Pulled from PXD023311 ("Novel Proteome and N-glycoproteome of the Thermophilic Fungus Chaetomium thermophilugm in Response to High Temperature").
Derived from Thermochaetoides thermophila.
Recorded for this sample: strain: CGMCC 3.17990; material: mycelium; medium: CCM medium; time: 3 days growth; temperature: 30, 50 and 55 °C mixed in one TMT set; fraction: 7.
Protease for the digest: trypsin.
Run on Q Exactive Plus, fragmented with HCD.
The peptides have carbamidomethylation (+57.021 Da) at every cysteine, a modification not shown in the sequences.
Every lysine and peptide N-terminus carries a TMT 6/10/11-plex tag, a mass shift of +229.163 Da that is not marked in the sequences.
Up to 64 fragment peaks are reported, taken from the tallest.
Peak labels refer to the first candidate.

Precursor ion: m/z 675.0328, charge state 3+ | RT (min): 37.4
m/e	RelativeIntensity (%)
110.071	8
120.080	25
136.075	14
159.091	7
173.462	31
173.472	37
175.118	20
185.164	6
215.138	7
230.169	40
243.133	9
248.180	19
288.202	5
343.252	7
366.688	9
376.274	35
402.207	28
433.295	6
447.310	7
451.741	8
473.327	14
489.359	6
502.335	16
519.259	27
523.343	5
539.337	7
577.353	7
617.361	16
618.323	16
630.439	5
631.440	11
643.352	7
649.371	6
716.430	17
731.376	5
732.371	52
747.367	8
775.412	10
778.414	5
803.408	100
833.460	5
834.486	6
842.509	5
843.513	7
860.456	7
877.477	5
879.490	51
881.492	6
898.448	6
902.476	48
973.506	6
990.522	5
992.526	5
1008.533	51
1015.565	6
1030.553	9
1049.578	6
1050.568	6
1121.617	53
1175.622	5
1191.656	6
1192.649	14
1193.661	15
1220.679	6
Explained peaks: {"136.075": "imm. Y", "175.118": "y_1", "215.138": "int TI", "230.169": "tag ion", "243.133": "int IE", "288.202": "y_2", "502.335": "y_4", "519.259": "b_3", "617.361": "y_5", "618.323": "b_4", "716.430": "y_6", "732.371": "b_5", "775.412": "a_6", "803.408": "b_6", "879.490": "y_7", "902.476": "b_7", "990.522": "y_8-18", "1008.533": "y_8", "1015.565": "b_8", "1121.617": "y_9", "1220.679": "y_10"}
Proposed peptides:
1. SSDVNAVIEYVDTILR - 0.99
Chemical formula: C86[13C]4H148N21[15N]O30 | Monoisotopic mass: 2022.0836 Da | Precursor error: -3.5 ppm | Share of listed intensity explained: 56% | Cleavages seen: 12 of 15 | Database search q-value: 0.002 | Residues whose order the peaks leave open: S1-D3, T13-I14